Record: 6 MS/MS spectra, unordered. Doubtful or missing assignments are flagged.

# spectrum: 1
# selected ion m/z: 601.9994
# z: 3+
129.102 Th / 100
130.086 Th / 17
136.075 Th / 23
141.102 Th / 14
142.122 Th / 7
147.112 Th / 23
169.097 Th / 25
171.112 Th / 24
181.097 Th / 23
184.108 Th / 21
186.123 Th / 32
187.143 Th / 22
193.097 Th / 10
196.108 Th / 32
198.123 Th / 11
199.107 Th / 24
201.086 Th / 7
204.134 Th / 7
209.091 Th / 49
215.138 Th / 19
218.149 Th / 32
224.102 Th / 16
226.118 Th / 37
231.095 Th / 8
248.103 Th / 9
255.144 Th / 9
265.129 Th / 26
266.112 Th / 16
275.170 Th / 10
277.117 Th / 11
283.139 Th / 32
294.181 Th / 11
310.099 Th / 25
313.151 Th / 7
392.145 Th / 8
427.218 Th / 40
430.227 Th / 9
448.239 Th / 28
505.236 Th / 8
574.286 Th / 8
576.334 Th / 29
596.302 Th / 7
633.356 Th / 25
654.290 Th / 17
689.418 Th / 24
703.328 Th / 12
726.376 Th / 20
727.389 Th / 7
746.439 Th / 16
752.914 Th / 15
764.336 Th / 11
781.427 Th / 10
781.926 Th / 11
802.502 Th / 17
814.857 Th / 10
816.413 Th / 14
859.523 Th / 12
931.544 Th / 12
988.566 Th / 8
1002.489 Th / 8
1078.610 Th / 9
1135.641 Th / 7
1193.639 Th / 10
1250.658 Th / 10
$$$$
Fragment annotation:
* 147.112 = y1
* 218.149 = y2
* 448.239 = y4
* 576.334 = y5
* 689.418 = y6
* 802.502 = y7
* 931.544 = y8
* 1078.610 = y9
* 1193.639 = y10
* 752.914 = y13²⁺
* 726.376 = b6
* 1002.489 = b8
* 129.102 = y1-H2O
* 130.086 = y1-NH3
* 430.227 = y4-H2O
* 283.139 = b2-NH3
* 392.145 = int(DFE)
* 427.218 = int(PTLD)
* 574.286 = int(PTLDF)
* 703.328 = int(PTLDFE)
ID: (+57.02)-NKPTLDFELIKTEAK
Conf.: 45%
Also possible: NK(+57.02)PTLDFELIKTEAK (25%); something else (30%)

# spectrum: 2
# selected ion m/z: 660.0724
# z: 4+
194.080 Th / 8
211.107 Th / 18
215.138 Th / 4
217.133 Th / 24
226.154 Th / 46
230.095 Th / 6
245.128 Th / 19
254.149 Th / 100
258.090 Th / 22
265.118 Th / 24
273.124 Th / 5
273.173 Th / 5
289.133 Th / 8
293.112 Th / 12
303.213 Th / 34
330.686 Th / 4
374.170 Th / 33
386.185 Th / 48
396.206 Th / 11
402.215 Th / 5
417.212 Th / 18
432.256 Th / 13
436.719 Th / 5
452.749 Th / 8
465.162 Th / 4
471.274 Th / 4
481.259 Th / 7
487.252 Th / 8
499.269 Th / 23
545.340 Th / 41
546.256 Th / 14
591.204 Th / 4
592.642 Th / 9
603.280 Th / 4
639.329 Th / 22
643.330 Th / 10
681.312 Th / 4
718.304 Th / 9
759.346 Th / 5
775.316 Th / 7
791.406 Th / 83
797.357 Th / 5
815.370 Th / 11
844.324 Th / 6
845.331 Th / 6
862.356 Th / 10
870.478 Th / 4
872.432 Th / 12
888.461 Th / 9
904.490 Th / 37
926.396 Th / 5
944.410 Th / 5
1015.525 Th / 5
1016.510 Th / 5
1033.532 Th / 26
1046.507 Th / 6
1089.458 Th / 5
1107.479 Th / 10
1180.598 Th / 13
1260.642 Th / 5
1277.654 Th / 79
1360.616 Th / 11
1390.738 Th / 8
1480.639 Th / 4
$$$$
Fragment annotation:
* 303.213 = y2
* 432.256 = y3
* 545.340 = y4
* 273.173 = y4²⁺
* 330.686 = y5²⁺
* 791.406 = y6
* 396.206 = y6²⁺
* 904.490 = y7
* 452.749 = y7²⁺
* 1033.532 = y8
* 1180.598 = y9
* 1277.654 = y10
* 639.329 = y10²⁺
* 1390.738 = y11
* 888.461 = y14²⁺
* 592.642 = y14³⁺
* 1046.507 = y18²⁺
* 254.149 = b2
* 417.212 = b3
* 546.256 = b4
* 603.280 = b5
* 718.304 = b6
* 862.356 = b8
* 1360.616 = b12
* 1015.525 = y8-H2O
* 1016.510 = y8-NH3
* 845.331 = b8-NH3
* 226.154 = a2
* 217.133 = int(PF-CO)
* 230.095 = int(PC(+57.02)-CO)
* 245.128 = int(PF)
* 258.090 = int(PC(+57.02))
* 265.118 = int(YE-CO)
* 289.133 = int(C(+57.02)K)
* 293.112 = int(YE)
* 374.170 = int(PFE)
* 386.185 = int(PC(+57.02)K)
* 402.215 = int(C(+57.02)KI)
* 465.162 = int(YEGD)
* 487.252 = int(IPFE)
* 499.269 = int(PC(+57.02)KI)
ID: (+26.02)-VQYEGDGSPC(+57.02)KIPFEIMDLEKR
Conf.: 90%
Theoretical neutral mass: 2636.2615 Da | Matched intensity: 85%

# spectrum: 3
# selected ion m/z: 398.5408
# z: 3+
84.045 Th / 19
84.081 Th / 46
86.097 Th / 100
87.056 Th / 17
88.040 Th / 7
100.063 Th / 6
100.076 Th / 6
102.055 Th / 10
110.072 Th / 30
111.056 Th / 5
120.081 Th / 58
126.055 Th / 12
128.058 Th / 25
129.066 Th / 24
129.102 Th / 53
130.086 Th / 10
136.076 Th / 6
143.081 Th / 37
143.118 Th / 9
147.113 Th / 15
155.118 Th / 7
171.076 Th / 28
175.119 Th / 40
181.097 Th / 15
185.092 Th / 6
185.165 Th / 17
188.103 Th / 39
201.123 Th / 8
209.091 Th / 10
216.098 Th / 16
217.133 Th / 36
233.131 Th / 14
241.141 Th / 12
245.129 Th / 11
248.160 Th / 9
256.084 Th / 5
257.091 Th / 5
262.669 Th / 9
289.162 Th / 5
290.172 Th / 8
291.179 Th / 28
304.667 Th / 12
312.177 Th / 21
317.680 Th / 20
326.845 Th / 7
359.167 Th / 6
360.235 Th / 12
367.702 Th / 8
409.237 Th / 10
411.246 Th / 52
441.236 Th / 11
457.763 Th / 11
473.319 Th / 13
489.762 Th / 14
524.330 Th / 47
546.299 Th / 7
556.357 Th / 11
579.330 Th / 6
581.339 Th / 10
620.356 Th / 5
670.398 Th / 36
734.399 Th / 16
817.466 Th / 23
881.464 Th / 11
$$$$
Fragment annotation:
* 175.119 = y1
* 360.235 = y2
* 473.319 = y3
* 620.356 = y4
* 734.399 = y5
* 367.702 = y5²⁺
* 881.464 = y6
* 441.236 = y6²⁺
* 489.762 = y7²⁺
* 326.845 = y7³⁺
* 216.098 = b2
* 556.357 = y4-CH4SO
* 670.398 = y5-CH4SO
* 817.466 = y6-CH4SO
* 409.237 = y6-CH4SO²⁺
* 457.763 = y7-CH4SO²⁺
* 87.056 = a1
* 188.103 = a2
* 86.097 = immonium L/I
* 120.081 = immonium F
ID: NTPFNM(+15.99)LK(+57.02)R
Conf.: 90%
Theoretical neutral mass: 1192.6023 Da | Matched intensity: 38%

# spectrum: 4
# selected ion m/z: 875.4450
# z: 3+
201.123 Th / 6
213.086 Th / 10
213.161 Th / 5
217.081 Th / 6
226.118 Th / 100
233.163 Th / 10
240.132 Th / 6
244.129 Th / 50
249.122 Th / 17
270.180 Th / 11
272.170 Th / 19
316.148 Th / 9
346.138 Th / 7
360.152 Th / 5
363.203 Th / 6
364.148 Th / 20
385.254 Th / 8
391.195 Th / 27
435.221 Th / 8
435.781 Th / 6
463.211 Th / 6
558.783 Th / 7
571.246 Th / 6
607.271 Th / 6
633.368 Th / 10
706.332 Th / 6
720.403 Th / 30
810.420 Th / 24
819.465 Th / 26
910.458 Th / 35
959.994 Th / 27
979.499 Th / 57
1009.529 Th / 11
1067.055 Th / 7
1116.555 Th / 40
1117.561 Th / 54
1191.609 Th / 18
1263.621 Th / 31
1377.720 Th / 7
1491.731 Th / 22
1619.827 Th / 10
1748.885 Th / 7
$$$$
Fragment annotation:
* 272.170 = y2
* 385.254 = y3
* 633.368 = y5
* 720.403 = y6
* 819.465 = y7
* 979.499 = y8
* 1116.555 = y9
* 558.783 = y9²⁺
* 1263.621 = y10
* 1491.731 = y12
* 1619.827 = y13
* 810.420 = y13²⁺
* 1748.885 = y14
* 910.458 = y15²⁺
* 959.994 = y16²⁺
* 1009.529 = y17²⁺
* 1117.561 = y19²⁺
* 244.129 = b2
* 391.195 = b3
* 607.271 = b5
* 706.332 = b6
* 226.118 = b2-H2O
* 363.203 = a3
* 217.081 = int(TD)
* 249.122 = int(FT)
* 270.180 = int(VVA)
* 316.148 = int(TDV)
* 346.138 = int(FTD-H2O)
* 364.148 = int(FTD)
* 435.221 = int(VSFT)
ID: (+43.01)-SLFTDVVAEKDLFHC(+57.02)VSFTLPR
Conf.: 90%
Theoretical neutral mass: 2623.3105 Da | Matched intensity: 88% | Protein: Alpha-2-macroglobulin (A2M, Q7SIH1)

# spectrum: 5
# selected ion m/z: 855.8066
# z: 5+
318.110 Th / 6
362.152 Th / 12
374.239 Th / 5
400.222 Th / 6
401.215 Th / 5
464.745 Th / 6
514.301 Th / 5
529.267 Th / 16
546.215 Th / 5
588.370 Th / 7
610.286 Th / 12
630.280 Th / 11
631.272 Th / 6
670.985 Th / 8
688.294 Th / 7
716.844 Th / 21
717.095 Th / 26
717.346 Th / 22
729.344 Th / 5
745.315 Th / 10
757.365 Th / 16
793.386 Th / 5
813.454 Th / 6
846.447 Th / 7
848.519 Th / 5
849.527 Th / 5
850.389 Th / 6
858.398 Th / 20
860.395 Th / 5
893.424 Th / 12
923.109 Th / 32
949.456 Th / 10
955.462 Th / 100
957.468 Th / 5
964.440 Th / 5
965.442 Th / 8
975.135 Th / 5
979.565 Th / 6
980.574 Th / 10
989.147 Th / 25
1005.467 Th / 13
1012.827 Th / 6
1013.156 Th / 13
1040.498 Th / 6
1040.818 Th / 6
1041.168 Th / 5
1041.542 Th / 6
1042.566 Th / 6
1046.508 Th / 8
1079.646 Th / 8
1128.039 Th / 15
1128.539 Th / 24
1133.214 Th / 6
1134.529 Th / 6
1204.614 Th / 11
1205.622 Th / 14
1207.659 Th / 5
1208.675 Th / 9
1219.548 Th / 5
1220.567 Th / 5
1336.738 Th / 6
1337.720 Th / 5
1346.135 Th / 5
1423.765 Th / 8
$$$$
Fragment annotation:
* 401.215 = y3
* 514.301 = y4
* 400.222 = y6²⁺
* 464.745 = y7²⁺
* 529.267 = y8²⁺
* 757.365 = y12²⁺
* 893.424 = y15²⁺
* 957.468 = y16²⁺
* 670.985 = y17³⁺
* 1128.039 = y19²⁺
* 923.109 = y24³⁺
* 955.462 = y25³⁺
* 989.147 = y26³⁺
* 1012.827 = y27³⁺
* 1046.508 = y28³⁺
* 546.215 = b5
* 688.294 = b7
* 745.315 = b8
* 858.398 = b9
* 1005.467 = b10
* 1040.498 = y8-NH3
* 1219.548 = b12-H2O
* 318.110 = int(EMG)
* 1013.156 = y27³⁺+i
* 1128.539 = y19²⁺+i
ID: VEMGEAAGIFMTATPPGSRDPFPQSNAPIMDEEREIPER picked at isotope +2
Conf.: 98%
Theoretical neutral mass: 4271.9926 Da | Matched intensity: 54%

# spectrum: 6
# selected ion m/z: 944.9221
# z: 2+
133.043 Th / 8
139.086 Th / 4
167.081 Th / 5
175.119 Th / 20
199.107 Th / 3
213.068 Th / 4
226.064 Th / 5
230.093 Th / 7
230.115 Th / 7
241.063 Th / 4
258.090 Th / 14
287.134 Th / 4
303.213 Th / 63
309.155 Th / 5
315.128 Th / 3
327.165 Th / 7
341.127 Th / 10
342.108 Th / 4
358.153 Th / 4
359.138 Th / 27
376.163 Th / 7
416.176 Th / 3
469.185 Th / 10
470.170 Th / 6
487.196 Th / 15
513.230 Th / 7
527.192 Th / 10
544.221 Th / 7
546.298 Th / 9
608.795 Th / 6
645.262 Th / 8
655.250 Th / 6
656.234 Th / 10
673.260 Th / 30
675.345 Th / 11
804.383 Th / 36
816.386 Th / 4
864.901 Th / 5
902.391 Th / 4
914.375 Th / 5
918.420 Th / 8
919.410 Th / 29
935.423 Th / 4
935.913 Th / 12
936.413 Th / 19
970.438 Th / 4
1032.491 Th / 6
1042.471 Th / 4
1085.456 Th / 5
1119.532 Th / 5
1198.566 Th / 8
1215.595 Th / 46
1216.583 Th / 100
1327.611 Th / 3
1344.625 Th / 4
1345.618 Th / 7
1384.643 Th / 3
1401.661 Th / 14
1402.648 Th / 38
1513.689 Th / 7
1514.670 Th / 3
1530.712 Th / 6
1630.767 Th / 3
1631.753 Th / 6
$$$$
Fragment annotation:
* 175.119 = y1
* 303.213 = y2
* 546.298 = y4
* 675.345 = y5
* 804.383 = y6
* 919.410 = y7
* 1032.491 = y8
* 1119.532 = y9
* 1216.583 = y10
* 608.795 = y10²⁺
* 1345.618 = y11
* 1402.648 = y12
* 1530.712 = y13
* 1631.753 = y14
* 816.386 = y14²⁺
* 864.901 = y15²⁺
* 258.090 = b2
* 359.138 = b3
* 487.196 = b4
* 544.221 = b5
* 673.260 = b6
* 970.438 = b9
* 1085.456 = b10
* 902.391 = y7-NH3
* 1198.566 = y10-H2O
* 1327.611 = y11-H2O
* 1384.643 = y12-H2O
* 1513.689 = y13-NH3
* 341.127 = b3-H2O
* 469.185 = b4-H2O
* 470.170 = b4-NH3
* 527.192 = b5-NH3
* 655.250 = b6-H2O
* 656.234 = b6-NH3
* 133.043 = a1
* 230.093 = a2
* 645.262 = a6
* 935.913 = parent-H2O²⁺
* 936.413 = parent-NH3²⁺
* 199.107 = int(PT)
* 230.115 = int(TQ)
* 287.134 = int(TQG)
* 309.155 = int(PTQ-H2O)
* 315.128 = int(QGE)
* 327.165 = int(PTQ)
* 416.176 = int(TQGE)
* 513.230 = int(PTQGE)
ID: C(+57.02)PTQGEPSLN(+0.98)EEQDKR
Conf.: 99%
Theoretical neutral mass: 1887.8269 Da | Matched intensity: 83%

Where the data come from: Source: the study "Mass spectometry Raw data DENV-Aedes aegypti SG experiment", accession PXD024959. The study's record names Aedes aegypti and Dengue virus. The study looks for Aedes aegypti salivary gland proteins that bind dengue virus particles. Sucrose-purified DENV2 virions were incubated with or without salivary gland extract, re-purified on a sucrose gradient and analysed by LC-MS/MS in three biological replicates. Candidate binders were then tested by RNAi in cells and mosquitoes. Proteins were subjected to digestion with trypsin.